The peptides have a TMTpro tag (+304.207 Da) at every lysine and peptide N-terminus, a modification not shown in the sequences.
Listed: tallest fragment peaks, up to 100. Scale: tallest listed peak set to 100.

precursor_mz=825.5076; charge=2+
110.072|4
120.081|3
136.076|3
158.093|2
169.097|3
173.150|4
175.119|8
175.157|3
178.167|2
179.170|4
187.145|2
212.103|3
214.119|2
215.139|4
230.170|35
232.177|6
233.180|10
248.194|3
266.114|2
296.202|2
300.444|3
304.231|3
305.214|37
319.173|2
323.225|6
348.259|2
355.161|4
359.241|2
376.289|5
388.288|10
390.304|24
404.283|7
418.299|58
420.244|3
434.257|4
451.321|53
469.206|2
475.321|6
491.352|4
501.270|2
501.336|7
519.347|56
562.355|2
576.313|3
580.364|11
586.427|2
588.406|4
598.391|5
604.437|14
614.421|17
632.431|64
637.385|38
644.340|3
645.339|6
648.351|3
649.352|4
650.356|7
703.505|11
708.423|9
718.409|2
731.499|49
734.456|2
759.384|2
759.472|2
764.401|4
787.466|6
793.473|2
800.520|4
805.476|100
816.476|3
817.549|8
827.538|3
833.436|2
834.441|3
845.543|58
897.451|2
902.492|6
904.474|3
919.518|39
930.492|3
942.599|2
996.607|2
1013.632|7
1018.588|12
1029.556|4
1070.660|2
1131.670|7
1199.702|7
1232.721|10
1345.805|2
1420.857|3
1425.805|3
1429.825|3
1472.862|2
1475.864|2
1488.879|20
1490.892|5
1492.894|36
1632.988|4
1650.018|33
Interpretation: LTLVNPAGEK
Match confidence: confident
Precursor neutral mass: 1649.001 Da | Specificity: one end was not made by the enzyme | Residues whose order the peaks leave open: none
Fragment annotation:
ion	m/z
y5	805.476
b3	632.431
b1	418.299
b5	845.543
b2	519.347
y1	451.321
b4	731.499
y6	919.518
y3	637.385
whole tag	305.214
p	1650.018
a1	390.304
b3-H2O	614.421
a3	604.437
y7	1018.588
y2	580.364
a4	703.505
y9	1232.721
y4	708.423
a5	817.549
y8	1131.670
b7	1013.632
b9	1199.702
b2-H2O	501.336
y5-H2O	787.466
y6-NH3	902.492
int(PAGE)	355.161
a2	491.352
int(TL)	215.139
int(NP)	212.103
b5-H2O	827.538
int(PA)	169.097
y2-H2O	562.355
int(TL-CO)	187.145
b6	942.599
b8	1070.660
int(VN)	214.119
b7-NH3	996.607

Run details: Source organism: Homo sapiens. The proteins were cleaved with trypsin. Instrument used: Q Exactive HF-X. Processing: isotope clusters collapsed and converted to charge 1; other peaks left as measured.